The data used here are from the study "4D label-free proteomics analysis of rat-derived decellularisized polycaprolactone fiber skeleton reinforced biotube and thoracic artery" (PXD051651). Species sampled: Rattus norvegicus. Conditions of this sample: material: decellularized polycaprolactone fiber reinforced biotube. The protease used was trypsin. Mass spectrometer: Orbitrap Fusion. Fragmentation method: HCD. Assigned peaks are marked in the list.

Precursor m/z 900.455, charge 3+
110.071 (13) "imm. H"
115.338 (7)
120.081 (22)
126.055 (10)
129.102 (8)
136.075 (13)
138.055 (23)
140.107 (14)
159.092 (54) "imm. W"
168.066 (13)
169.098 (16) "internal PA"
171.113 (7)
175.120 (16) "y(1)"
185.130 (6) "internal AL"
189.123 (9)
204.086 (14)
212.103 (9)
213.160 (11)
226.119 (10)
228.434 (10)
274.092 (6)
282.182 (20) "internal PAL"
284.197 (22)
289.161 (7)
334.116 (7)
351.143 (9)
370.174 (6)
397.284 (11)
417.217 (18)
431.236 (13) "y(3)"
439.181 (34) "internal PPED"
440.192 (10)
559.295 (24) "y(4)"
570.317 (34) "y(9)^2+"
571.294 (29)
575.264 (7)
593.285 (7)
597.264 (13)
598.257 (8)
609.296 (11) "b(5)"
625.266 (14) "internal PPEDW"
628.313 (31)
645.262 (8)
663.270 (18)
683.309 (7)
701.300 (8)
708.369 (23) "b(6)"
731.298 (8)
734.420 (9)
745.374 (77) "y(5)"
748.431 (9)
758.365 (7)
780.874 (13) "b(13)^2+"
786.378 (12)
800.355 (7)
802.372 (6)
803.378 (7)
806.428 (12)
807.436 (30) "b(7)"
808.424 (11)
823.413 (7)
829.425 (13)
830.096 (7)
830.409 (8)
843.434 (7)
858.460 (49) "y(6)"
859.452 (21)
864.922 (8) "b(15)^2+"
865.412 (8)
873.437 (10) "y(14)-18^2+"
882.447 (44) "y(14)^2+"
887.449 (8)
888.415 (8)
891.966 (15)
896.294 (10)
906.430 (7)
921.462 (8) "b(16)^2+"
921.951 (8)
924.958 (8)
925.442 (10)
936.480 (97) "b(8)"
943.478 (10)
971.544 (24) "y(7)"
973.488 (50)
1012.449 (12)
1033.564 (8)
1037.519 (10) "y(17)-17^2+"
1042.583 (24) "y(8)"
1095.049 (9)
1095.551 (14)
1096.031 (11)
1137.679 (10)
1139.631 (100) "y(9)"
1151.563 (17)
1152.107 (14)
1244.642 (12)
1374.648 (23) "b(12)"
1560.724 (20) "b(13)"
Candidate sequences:
1. LTEHQVVEPPEDWPALIWQQQR: 0.99
Modifications: none; Monoisotopic mass: 2698.3503 Da; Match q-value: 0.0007; From protein: Enhancer of mRNA-decapping protein 4 (Edc4, Q3ZAV8)